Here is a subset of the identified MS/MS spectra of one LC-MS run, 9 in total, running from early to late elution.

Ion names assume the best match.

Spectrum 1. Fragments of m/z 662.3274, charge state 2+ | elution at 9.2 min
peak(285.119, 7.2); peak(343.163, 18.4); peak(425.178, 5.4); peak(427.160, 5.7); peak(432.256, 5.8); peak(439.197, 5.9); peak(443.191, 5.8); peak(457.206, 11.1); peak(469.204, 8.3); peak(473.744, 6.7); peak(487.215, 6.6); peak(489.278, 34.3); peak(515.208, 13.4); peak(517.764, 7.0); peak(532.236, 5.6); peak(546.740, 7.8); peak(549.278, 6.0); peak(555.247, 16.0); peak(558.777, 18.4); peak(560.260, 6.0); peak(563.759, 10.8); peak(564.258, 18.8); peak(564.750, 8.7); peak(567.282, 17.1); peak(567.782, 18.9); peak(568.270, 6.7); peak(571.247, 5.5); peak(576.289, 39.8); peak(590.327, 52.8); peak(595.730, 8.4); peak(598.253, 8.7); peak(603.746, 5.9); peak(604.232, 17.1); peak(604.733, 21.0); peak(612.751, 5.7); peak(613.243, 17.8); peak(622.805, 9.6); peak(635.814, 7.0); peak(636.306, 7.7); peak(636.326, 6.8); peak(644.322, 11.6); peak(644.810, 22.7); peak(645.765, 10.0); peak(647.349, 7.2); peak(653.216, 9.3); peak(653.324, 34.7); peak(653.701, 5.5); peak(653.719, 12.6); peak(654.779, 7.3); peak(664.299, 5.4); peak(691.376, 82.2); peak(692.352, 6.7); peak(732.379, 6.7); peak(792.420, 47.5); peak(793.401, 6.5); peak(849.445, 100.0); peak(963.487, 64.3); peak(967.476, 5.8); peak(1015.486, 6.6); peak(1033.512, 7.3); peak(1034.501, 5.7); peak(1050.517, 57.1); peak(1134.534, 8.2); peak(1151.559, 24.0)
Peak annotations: 849.45 y9, 691.38 y7, 963.49 y10, 1050.52 y11, 590.33 y6, 792.42 y8, 576.29 y12^2+, 653.32 prec-18^2+, 489.28 y5, 1151.56 y12, 567.78 y12-18^2+ isotope, 343.16 b4-18, 567.28 y12-18^2+, 515.21 b6-17, 457.21 b5-18, 1134.53 y12-17, 432.26 y4, 532.24 b6
Proposed sequence: TATSNGTTTGGLSR
ID confidence: almost certain, 99%

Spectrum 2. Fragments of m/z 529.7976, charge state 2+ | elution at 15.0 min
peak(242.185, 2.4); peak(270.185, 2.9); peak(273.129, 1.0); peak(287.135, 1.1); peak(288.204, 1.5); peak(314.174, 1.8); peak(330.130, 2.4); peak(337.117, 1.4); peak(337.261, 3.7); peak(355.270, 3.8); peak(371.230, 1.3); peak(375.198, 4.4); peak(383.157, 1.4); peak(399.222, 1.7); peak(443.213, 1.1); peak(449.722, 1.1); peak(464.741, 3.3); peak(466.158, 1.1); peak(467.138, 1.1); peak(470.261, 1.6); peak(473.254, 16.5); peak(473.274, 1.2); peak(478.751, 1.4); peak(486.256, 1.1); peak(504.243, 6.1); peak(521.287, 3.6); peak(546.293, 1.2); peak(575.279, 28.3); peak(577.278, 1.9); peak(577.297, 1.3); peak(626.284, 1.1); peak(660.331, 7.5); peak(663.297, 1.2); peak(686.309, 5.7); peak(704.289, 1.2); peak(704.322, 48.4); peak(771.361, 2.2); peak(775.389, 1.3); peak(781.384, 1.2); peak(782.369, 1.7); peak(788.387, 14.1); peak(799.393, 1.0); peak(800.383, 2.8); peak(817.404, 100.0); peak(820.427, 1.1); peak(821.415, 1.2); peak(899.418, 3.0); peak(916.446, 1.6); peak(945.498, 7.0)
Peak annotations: 817.40 y7, 704.32 y6, 575.28 y5, 473.25 y8^2+, 945.50 y8, 504.24 y4, 686.31 y6-18, 375.20 y3, 355.27 b3, 337.26 b3-18, 521.29 prec-17^2+, 464.74 y8-17^2+, 800.38 y7-17, 330.13 int EAE, 242.19 b2, 371.23 int KLE, 287.14 y2-17, 443.21 int LEAE, 799.39 y7-18
Proposed sequence: IKLEAEAER
ID confidence: almost certain, 99%

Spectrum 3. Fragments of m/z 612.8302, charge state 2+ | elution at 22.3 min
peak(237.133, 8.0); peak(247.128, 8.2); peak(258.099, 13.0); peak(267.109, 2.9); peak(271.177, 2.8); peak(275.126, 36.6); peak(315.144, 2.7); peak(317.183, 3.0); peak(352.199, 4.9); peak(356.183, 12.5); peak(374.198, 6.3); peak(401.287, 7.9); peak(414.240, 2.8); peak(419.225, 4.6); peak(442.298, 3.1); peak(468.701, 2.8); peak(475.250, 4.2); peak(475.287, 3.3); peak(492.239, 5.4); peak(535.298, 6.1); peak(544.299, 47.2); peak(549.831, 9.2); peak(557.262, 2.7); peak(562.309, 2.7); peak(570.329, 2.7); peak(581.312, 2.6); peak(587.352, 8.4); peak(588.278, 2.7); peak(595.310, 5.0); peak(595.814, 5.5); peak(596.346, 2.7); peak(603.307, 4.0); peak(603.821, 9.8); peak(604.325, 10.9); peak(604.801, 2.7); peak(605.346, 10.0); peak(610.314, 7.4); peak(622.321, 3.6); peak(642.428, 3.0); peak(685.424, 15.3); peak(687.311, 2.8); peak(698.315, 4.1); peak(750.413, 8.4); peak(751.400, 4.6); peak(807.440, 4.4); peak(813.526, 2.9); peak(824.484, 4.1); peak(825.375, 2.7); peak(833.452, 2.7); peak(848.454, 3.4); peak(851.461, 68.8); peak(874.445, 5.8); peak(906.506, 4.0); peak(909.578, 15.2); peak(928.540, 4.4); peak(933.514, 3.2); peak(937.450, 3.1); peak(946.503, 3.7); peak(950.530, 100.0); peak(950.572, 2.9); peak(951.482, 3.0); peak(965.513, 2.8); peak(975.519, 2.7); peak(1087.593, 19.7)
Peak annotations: 950.53 y8, 851.46 y7, 544.30 y9^2+, 275.13 b2, 1087.59 y9, 356.18 b3-18, 604.33 prec-18^2+ isotope, 603.82 prec-18^2+, 587.35 y5, 750.41 y6, 247.13 a2, 237.13 int HV, 401.29 y3, 374.20 b3, 535.30 y9-18^2+, 933.51 y8-17, 937.45 b8, 271.18 y2-17, 570.33 y5-17, 833.45 y7-18
Proposed sequence: HHVTYGELLR
ID confidence: almost certain, 99%

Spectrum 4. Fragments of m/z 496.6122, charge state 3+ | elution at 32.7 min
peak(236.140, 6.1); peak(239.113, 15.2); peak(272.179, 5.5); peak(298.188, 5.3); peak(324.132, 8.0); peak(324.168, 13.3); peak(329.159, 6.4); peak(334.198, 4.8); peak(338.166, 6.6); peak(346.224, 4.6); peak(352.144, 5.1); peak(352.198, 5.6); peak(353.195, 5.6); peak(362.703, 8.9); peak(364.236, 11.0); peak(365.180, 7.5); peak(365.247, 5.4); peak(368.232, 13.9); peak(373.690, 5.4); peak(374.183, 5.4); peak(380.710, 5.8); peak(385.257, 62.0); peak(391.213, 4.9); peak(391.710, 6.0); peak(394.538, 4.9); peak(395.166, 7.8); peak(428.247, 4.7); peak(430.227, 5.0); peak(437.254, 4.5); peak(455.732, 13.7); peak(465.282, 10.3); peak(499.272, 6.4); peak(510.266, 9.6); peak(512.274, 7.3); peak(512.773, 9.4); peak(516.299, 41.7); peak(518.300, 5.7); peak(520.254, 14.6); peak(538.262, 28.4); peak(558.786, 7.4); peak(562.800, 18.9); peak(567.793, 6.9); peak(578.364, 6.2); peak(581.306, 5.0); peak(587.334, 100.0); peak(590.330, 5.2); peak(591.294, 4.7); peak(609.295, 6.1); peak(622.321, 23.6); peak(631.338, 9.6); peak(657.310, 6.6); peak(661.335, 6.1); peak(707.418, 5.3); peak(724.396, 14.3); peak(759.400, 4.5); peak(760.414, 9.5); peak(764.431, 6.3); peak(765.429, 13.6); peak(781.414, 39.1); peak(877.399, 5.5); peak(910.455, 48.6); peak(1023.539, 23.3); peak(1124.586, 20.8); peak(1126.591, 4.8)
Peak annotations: 587.33 y5, 385.26 y3, 910.46 y8, 516.30 y4, 781.41 y7, 622.32 y11-18^2+, 1023.54 y9, 1124.59 y10, 562.80 y10^2+, 239.11 int HT, 724.40 y6, 368.23 y3-17, 455.73 y8^2+, 364.24 b3, 465.28 b4, 631.34 y11^2+, 362.70 y6^2+, 324.13 int EGH, 395.17 int EGHA, 512.27 y9^2+, 499.27 y4-17, 764.43 b7, 578.36 b5, 352.20 int LHT, 707.42 b6, 391.21 y7^2+, 346.22 b3-18
Proposed sequence: LLHTIEGHAMPIR
ID confidence: almost certain, 99%

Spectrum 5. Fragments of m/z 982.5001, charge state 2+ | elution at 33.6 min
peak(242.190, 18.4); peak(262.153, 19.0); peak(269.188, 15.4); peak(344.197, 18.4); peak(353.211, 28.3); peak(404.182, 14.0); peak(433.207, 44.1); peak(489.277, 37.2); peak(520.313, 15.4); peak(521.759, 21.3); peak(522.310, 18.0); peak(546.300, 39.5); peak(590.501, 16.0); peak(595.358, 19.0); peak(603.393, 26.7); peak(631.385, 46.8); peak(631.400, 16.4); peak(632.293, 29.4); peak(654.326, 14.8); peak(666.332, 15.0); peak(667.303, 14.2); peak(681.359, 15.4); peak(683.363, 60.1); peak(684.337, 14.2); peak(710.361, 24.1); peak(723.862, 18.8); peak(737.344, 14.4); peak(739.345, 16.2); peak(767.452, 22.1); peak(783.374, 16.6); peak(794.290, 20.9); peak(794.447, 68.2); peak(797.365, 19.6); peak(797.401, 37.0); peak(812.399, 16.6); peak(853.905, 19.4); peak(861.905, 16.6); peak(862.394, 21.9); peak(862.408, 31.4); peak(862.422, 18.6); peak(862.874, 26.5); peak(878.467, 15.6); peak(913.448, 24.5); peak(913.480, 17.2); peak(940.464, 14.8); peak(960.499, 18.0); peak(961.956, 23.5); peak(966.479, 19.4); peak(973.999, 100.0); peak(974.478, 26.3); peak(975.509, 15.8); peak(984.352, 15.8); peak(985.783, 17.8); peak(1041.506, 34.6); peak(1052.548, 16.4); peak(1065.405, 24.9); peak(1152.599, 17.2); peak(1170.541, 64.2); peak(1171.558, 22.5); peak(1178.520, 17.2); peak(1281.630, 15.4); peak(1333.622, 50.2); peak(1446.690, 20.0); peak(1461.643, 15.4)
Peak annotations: 974.00 prec-17^2+, 794.45 b6, 1170.54 y10, 683.36 y6, 1333.62 y11, 631.39 b5, 546.30 y5, 489.28 y4, 797.40 y13^2+, 1041.51 y9, 862.41 y14^2+ isotope, 353.21 b3-18, 913.45 y8, 1446.69 y12, 262.15 y2, 723.86 y12^2+, 242.19 b2, 1152.60 b9, 812.40 y7, 861.91 y14^2+, 1281.63 b10, 666.33 y6-17, 667.30 y11^2+
Proposed sequence: LKEFLYEQTEHGNISR
ID confidence: almost certain, 99%

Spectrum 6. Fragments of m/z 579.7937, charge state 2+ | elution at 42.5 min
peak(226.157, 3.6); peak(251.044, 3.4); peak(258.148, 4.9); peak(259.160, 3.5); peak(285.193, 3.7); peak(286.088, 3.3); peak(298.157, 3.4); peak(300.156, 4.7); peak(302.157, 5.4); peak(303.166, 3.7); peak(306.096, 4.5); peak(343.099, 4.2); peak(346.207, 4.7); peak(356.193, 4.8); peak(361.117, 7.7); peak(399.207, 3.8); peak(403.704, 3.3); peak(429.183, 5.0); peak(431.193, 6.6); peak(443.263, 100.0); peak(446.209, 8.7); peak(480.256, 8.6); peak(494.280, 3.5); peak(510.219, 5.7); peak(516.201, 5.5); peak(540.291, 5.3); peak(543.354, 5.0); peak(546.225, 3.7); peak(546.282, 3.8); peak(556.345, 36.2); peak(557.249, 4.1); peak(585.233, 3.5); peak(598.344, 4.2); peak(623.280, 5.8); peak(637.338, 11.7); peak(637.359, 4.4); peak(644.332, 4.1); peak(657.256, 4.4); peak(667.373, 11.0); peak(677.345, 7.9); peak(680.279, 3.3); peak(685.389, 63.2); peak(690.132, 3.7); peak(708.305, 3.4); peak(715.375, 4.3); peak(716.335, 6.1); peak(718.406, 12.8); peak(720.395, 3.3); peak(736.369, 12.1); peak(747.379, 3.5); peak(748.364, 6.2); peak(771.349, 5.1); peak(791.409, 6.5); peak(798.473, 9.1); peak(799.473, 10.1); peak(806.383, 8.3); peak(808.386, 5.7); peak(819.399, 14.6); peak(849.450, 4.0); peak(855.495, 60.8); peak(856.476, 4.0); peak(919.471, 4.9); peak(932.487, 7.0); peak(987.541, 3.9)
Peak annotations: 443.26 y4, 685.39 y6, 855.50 y8, 556.35 y5, 667.37 y6-18, 798.47 y7, 361.12 b4, 716.34 b7, 258.15 y2-17, 300.16 int GIE, 346.21 y3, 585.23 b6-18, 286.09 b3-18
Proposed sequence: GDMGIEIPAQK
ID confidence: almost certain, 99%

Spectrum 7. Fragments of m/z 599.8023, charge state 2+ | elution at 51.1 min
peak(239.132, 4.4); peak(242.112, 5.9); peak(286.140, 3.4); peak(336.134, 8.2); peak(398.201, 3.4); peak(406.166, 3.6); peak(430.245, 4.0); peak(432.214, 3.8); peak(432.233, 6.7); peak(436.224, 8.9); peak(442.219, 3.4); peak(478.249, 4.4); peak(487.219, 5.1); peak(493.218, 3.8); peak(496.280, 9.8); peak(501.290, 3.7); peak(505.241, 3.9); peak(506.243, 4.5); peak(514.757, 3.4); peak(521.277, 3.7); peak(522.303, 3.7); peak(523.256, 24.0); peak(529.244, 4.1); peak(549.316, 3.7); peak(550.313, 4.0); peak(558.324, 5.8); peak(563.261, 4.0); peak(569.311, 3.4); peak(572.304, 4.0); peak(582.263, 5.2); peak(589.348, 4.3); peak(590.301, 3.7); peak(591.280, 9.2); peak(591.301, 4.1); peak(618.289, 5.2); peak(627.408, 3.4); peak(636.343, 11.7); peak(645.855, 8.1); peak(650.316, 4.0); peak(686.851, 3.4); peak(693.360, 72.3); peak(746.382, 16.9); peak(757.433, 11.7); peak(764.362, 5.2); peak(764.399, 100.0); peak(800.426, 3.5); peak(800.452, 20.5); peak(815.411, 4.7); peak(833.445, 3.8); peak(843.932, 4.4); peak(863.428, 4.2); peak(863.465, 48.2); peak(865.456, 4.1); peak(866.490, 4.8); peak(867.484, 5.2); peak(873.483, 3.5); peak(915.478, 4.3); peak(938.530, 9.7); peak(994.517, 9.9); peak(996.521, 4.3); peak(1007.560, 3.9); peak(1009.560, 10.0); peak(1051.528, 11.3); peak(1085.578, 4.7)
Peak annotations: 764.40 y8, 693.36 y7, 863.47 y9, 523.26 y5, 746.38 y8-18, 636.34 y6, 1051.53 y11, 994.52 y10, 591.28 prec-17^2+, 436.22 y4, 336.13 b3, 432.23 y9^2+, 506.24 b5, 478.25 a5, 563.26 b6, 505.24 y5-18
Proposed sequence: FGMVAGLSGTMK
ID confidence: almost certain, 99%

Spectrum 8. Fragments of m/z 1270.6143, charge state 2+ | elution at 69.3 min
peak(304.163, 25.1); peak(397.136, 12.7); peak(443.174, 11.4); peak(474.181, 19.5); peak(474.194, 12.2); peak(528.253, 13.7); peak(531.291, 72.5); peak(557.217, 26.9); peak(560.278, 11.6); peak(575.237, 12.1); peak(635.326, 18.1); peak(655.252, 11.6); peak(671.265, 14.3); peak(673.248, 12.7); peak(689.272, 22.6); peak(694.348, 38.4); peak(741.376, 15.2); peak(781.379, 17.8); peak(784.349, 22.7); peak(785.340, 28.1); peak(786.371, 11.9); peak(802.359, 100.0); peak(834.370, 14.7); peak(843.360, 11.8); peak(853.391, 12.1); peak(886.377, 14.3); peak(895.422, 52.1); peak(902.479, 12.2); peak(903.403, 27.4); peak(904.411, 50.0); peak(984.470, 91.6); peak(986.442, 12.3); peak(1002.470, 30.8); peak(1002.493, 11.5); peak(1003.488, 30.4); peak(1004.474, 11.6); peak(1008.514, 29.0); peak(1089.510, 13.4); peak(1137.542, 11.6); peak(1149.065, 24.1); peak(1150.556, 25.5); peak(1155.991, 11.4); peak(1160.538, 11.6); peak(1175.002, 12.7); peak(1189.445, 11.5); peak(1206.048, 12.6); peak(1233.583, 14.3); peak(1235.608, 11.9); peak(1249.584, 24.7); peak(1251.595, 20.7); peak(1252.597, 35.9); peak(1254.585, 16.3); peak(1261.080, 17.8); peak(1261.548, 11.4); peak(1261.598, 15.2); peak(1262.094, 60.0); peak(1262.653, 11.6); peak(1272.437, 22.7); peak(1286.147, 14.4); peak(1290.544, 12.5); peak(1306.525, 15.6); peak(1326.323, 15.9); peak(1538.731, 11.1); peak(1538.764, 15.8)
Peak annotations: 531.29 y4, 1262.09 prec-17^2+, 895.42 y7, 694.35 y5, 1008.51 y8, 304.16 y2, 1251.60 y10, 781.38 y6, 1261.60 prec-18^2+, 1233.58 y10-18, 1137.54 y9, 1002.49 b9, 1538.73 y13
Proposed sequence: KETDTNITVSSINELNSYNIER
ID confidence: highly likely, 90%

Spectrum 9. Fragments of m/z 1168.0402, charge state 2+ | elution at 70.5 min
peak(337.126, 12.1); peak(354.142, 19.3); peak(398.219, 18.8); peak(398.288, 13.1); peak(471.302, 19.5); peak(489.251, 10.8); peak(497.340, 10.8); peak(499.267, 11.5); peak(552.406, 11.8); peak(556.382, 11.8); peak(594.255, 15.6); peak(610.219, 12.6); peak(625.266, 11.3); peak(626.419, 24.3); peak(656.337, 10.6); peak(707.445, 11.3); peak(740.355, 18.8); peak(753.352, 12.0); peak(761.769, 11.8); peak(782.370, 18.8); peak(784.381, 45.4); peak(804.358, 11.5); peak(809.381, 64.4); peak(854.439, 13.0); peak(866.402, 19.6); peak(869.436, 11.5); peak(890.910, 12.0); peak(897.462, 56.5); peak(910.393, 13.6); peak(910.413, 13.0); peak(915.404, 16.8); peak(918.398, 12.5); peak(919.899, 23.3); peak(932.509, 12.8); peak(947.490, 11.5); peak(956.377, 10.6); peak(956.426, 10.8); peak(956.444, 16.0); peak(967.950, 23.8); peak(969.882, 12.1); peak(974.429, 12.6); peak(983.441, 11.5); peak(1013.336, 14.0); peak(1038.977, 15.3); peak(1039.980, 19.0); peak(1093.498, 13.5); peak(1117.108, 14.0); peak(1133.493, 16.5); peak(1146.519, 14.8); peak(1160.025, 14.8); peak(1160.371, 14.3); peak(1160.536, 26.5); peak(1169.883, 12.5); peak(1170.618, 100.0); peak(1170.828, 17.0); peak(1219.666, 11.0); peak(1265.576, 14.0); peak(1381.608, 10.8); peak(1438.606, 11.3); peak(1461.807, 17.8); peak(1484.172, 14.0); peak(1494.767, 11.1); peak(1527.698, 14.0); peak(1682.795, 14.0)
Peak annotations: 809.38 y7, 897.46 b7, 784.38 b6, 398.22 int LFH, 956.44 y8, 1093.50 y9, 974.43 y16-17^2+, 1438.61 y12, 1381.61 y11
Proposed sequence: AWLFHEIGQC(+57.02)HFGLGDYER
ID confidence: highly likely, 90%

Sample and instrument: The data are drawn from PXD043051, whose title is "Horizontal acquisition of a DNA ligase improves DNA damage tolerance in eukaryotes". The biological source of the sample is Adineta vaga. The sample: material: whole animal soluble protein extract. Proteolytic enzyme: trypsin. Which instrument? timsTOF Pro.